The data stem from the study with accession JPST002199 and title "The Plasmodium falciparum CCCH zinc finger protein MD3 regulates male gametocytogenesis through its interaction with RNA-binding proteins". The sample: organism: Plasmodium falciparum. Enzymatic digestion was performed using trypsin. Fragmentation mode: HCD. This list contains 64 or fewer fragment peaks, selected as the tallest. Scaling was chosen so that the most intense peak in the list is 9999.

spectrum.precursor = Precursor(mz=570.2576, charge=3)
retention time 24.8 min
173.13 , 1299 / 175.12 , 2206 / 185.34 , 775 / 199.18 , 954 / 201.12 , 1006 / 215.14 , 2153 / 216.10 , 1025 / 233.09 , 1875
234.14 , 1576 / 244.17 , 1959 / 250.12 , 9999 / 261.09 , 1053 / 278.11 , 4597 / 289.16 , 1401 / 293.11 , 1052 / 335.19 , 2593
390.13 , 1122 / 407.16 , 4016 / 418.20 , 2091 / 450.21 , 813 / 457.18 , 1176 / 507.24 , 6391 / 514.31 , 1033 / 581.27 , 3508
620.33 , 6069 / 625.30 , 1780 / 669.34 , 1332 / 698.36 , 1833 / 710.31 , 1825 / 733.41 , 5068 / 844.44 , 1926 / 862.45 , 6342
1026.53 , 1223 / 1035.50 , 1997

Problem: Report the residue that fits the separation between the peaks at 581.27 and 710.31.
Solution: Taking the difference yields 129.04, in agreement with glutamate (E), residue mass 129.04.

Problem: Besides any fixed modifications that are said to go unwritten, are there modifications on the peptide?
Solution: No modifications to list.

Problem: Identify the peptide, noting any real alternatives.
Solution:
1. GDFHVLSNEEYENR 99%

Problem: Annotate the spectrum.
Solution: y1 at 175.12, y2 at 289.16, y3 at 418.20, b4 at 457.18, y4 at 581.27, b6 at 669.34, y5 at 710.31
Likely also present: NYELIGDTSK/2 at m/z 570.28, with y2 at 234.14, b2 at 278.11, y3 at 335.19, b3 at 407.16, y5 at 507.24, y7 at 733.41, y8 at 862.45